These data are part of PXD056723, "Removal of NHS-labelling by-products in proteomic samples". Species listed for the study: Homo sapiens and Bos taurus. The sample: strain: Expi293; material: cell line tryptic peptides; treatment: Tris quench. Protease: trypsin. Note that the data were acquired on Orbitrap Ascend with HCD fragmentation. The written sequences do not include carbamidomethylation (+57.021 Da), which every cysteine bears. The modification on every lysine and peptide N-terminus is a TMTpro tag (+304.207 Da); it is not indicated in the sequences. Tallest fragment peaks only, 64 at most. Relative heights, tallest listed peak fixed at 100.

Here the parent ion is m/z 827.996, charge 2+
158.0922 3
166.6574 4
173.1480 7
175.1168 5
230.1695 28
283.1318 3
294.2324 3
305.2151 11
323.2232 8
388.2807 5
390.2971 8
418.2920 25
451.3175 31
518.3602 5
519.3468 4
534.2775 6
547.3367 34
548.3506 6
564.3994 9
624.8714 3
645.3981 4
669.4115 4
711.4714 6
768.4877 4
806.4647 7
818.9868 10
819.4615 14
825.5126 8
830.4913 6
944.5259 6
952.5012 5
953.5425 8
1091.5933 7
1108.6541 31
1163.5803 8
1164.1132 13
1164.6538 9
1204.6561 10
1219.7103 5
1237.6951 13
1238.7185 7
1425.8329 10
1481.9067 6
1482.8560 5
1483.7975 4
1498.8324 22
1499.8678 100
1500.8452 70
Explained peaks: 451.32: y1, 564.40: y2, 711.47: y3, 825.51: y4, 1108.65: y7, 1237.70: y8, 418.29: b1, 547.34: b2, 830.49: b5, 944.53: b6, 1091.59: b7, 1204.66: b8, 1219.71: y8-H2O, 390.30: a1, 519.35: a2, 818.99: precursor-H2O++
First choice: IEPSVNFLK
Estimated probability: 99%
Modified residues: only the fixed ones
Chemical formula: C65[13C]14H129N13[15N]4O20
Calculated mass: 1653.9951 Da
Bond coverage: 6 of 8
Observed mass: 1653.977 Da
Residues whose order the peaks leave open: P3-V5